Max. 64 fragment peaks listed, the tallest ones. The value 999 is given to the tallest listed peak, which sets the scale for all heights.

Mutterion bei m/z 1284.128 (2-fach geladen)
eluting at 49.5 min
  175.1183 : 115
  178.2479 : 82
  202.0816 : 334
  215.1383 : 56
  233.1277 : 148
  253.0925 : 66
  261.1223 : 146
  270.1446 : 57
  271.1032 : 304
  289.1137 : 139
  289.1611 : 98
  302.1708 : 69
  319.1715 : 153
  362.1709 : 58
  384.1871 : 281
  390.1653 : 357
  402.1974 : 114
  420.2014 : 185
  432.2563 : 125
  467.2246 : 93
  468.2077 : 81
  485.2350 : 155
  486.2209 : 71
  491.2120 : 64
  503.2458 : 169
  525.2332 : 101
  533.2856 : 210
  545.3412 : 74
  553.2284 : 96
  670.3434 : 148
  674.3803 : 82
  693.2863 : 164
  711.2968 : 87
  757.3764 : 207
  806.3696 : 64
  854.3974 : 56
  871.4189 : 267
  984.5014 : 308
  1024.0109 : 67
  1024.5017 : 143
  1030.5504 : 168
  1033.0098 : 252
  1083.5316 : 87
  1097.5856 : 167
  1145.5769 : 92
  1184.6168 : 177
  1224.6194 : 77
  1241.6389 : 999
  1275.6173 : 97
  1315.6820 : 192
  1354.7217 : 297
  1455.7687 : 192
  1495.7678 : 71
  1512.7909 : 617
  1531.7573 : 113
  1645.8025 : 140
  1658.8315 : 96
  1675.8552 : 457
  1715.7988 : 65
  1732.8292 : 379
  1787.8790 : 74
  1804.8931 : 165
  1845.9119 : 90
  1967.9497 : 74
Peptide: NSSLTPYEYGTIGSLLNSHLMNR
ID confidence: 99%
Also possible: n/a
PTMs: none
Chemical formula: C111H175N31O37S
Calculated mass: 2566.2486 Da
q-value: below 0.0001
Measured neutral mass: 2566.241 Da
Residues the ladder does not order: N1-S2
Explained peaks: 175.12 y1 | 202.08 b2 | 215.14 internal LT | 233.13 internal PY-28 | 261.12 internal PY | 271.10 b3-18 | 289.11 b3 | 289.16 y2 | 302.17 internal SLT | 362.17 internal TPY | 384.19 b4-18 | 390.17 internal PYE | 402.20 b4 | 420.20 y3 | 485.24 b5-18 | 486.22 b5-17 | 491.21 internal TPYE | 503.25 b5 | 533.29 y4 | 553.23 internal PYEY | 670.34 y5 | 711.30 internal PYEYGT | 757.38 y6 | 854.40 y7-17 | 871.42 y7 | 984.50 y8 | 1024.01 y18-18^2 | 1024.50 y18-17^2 | 1033.01 y18^2 | 1083.53 y19^2 | 1097.59 y9 | 1184.62 y10 | 1224.62 y11-17 | 1241.64 y11 | 1275.62 precursor-17^2 | 1354.72 y12 | 1455.77 y13 | 1495.77 y14-17 | 1512.79 y14 | 1658.83 y15-17 | 1675.86 y15 | 1787.88 y16-17 | 1804.89 y16 | 1967.95 y17

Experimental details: organism=Prevotella intermedia ATCC 25611 = DSM 20706. Conditions of this sample: strain: ATCC 25611. Digestion: trypsin. Instrument: Orbitrap Fusion Lumos.